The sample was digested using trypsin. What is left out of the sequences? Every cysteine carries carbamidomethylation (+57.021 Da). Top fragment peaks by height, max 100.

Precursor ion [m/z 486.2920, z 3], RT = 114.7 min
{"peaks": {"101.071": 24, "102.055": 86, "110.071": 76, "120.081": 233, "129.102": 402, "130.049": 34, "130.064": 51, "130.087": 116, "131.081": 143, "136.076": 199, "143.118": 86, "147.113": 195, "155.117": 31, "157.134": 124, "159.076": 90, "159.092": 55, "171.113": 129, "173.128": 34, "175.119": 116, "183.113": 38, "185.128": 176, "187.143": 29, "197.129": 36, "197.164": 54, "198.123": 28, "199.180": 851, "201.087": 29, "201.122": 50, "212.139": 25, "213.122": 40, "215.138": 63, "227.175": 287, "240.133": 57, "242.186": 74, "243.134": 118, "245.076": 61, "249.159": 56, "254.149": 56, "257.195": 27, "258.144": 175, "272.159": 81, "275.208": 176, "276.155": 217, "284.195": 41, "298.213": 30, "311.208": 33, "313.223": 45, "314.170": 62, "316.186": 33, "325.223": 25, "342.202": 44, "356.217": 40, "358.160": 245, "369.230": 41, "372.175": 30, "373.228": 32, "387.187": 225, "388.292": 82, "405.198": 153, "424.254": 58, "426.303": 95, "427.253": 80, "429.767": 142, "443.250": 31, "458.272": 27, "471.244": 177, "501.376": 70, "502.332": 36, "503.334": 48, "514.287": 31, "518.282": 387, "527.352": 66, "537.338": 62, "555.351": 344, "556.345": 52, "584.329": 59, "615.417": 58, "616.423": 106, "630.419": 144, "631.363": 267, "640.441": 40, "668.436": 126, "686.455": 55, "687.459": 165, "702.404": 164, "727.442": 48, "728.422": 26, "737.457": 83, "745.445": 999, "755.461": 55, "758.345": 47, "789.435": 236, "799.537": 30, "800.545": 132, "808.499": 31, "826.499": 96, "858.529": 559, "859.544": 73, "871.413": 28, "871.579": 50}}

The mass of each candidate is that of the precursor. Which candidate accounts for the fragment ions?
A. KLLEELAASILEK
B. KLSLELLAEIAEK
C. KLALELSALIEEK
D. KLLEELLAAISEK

Candidate C.

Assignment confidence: almost certain
Matched peaks:
immonium E 102.055
y1-H2O 129.102
y1-NH3 130.087
y1 147.113
b2 242.186
LSA-H2O internal 254.149
y2-H2O 258.144
LSA internal 272.159
y2 276.155
LAL internal 298.213
b3 313.223
ALE internal 314.170
y5^2 316.186
LEL internal 356.217
b7-H2O^2 369.230
IEE internal 372.175
y3-H2O 387.187
y3 405.198
b4 426.303
LALE internal 427.253
y8-NH3^2 443.250
y4 518.282
a5 527.352
b5-H2O 537.338
b5 555.351
y5 631.363
a6 640.441
b6 668.436
y6 702.404
b7-H2O 737.457
b7 755.461
y7 789.435
b8-H2O 808.499
b8 826.499
Another precursor seems to contribute: VALALTLLR, 2+, precursor 485.33. Ions: b2 171.113, y1 175.119, b3 284.195, y4 502.332, y5 615.417, y6 686.455, y7 799.537